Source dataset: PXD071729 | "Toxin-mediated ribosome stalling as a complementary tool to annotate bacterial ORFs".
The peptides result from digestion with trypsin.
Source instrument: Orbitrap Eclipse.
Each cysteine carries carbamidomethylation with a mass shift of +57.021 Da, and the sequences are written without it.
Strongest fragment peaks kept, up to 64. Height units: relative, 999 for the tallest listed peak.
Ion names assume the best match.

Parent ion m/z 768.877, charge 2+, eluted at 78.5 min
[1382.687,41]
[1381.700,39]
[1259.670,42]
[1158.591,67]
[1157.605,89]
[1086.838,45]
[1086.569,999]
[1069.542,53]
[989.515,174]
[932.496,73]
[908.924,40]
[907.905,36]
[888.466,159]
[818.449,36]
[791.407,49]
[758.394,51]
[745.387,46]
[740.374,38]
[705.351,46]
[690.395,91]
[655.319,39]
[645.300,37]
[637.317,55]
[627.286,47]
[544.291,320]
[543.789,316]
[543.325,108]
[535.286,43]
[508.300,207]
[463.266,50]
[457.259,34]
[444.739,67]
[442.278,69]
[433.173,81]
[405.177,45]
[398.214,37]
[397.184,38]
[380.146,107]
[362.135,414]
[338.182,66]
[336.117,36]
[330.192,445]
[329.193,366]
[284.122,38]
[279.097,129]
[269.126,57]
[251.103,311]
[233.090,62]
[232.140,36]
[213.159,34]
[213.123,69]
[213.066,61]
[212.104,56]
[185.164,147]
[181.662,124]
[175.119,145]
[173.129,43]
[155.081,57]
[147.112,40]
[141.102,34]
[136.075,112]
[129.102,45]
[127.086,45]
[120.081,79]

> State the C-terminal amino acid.
R (arginine).

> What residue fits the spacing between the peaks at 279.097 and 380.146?
Difference 101.049, in line with threonine (T) (residue mass 101.048).

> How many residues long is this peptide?
It contains 15 residues.

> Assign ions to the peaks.
y1 +R = 175.12 | y2 +G = 232.14 | y3 +P = 329.19 | y4 +L = 442.28 | y5 +T = 543.33 | y6 +F = 690.40 | y7 +Q = 818.45 | y9 +GG = 932.50 | y10 +G = 989.52 | y11 +P = 1086.57 | y11^2 = 543.79 | y12 +A = 1157.61 | b2 +N(deam)Y = 279.10 | b3 +T = 380.15 | y11-17 = 1069.54 | b3-18 = 362.14 | b4-18 = 433.17 | a2 = 251.10 | internal-PG-28 = 127.09 | internal-PG = 155.08 | internal-PGG = 212.10 | internal-PGGG = 269.13 | internal-PGGGQ = 397.18 | Imm-F = 120.08 | Imm-Y = 136.08 | y11^2 isotope = 544.29

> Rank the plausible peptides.
N(deam)YTAPGGGQFTLPGR, very strong, 99%

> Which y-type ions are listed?
y1, y2, y3, y4, y5, y6, y7, y9, y10, y11 and y12.

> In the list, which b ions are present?
b2 and b3.

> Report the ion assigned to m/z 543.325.
Ion y5 is the peak at m/z 543.325: the last 5 residues (TLPGR), charge 1+.

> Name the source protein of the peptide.
Malate synthase G (glcB, P9WK17), residues 319 to 333.